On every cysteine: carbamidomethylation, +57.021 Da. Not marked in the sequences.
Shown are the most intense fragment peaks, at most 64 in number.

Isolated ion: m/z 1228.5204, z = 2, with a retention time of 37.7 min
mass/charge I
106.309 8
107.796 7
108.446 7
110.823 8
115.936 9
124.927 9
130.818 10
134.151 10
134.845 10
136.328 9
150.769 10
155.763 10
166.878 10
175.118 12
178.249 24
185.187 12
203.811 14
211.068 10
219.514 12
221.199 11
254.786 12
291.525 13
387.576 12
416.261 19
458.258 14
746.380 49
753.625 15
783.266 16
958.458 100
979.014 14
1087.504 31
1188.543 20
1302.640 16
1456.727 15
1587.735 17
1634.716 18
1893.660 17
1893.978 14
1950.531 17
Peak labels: 175.118 = y(1) +R; 416.261 = y(3) +LQ; 746.380 = y(7); 958.458 = y(9) +PD; 1087.504 = y(10) +E; 1188.543 = y(11) +T; 1634.716 = y(15)
Best hit: ICNGETM(ox)SMDLTEPDAGSDLQR
Certainty: highly likely, 85%
Other contenders: ICNGETMSM(ox)DLTEPDAGSDLQR (less likely, 5%)
Positional isomers that this scan does not fully resolve.
PTMs: oxidation on M7
Calculated monoisotopic mass: 2455.0301 Da
Matched intensity: 39%
Backbone bonds with an ion: 7 of 21
Precursor neutral mass: 2455.026 Da

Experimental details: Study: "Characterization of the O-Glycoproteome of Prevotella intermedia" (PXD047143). The sample was sourced from Prevotella intermedia ATCC 25611 = DSM 20706. Recorded for this sample: strain: ATCC 25611. Proteolytic enzyme: trypsin. Spectra from Orbitrap Fusion Lumos.